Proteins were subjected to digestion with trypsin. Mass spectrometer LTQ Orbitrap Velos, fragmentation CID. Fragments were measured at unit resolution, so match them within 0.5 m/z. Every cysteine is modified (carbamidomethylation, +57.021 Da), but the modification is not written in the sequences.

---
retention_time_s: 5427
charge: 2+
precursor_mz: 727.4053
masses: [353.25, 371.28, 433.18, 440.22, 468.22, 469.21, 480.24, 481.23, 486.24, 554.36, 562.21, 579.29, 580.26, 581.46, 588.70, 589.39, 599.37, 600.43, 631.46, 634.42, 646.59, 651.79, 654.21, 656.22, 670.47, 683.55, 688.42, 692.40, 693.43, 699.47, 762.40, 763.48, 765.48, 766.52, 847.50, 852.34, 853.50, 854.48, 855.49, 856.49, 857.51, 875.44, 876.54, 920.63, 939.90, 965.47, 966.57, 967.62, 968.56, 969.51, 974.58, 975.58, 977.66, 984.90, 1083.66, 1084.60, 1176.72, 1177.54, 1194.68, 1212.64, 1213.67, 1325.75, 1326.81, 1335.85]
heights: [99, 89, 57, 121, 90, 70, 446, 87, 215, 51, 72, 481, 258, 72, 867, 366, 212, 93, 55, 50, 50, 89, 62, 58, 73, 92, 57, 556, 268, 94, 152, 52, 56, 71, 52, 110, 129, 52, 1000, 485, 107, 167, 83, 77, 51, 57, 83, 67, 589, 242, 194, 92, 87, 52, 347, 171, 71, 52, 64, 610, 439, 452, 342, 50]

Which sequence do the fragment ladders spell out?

For the precursor at m/z 727.4053 in charge state 2+, the neutral mass is 1452.796 Da.

y ladder (C-terminus first), start = water + proton (19.018):
y ion 480.24: +461.22 = a gap (residues unknown)
y ion 579.29: +99.05 = V
y ion 692.40: +113.11 = L/I
y ion 855.49: +163.09 = Y
y ion 968.56: +113.07 = L/I
y ion 1083.66: +115.10 = D
y ion 1212.64: +128.98 = E
y ion 1325.75: +113.11 = L/I
How far from the last y ion to MH+? 128.05 = K/Q

b series, read from the N-terminus, starting from a proton (1.007):
b ion 371.28: +370.27 = a gap (residues unknown)
b ion 486.24: +114.96 = D
b ion 599.37: +113.13 = L/I
b ion 762.40: +163.03 = Y
b ion 875.44: +113.04 = L/I
b ion 974.58: +99.14 = V
From the final b ion to the full peptide (MH+, water subtracted): 461.21 = a gap (residues unknown)

Combined: (K/Q)LEDLYLV<gap 461.22>. These steps give only the mass of each gap. Read L as L or I.

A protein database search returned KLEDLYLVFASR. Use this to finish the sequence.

- FASR: calculated 461.239, observed 461.22
Calculated mass 1452.798 Da; observed 1452.796 Da.

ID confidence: 99%
Assigned peaks:
  855.49 y7
  1212.64 y10
  968.56 y8
  692.40 y6
  856.49 y7 isotope
  579.29 y5
  1325.75 y11
  480.24 y4
  1213.67 y10 isotope
  1083.66 y9
  1326.81 y11 isotope
  693.43 y6 isotope
  969.51 y8 isotope
  486.24 b4
  599.37 b5
  974.58 b8
  1084.60 y9 isotope
  875.44 b7
  762.40 b6
  353.25 b3-H2O
  600.43 b5 isotope
  975.58 b8 isotope
  468.22 b4-H2O
  371.28 b3
  481.23 y4 isotope
  876.54 b7 isotope
  562.21 y5-NH3
  1194.68 y10-H2O
  847.50 a7
  763.48 b6 isotope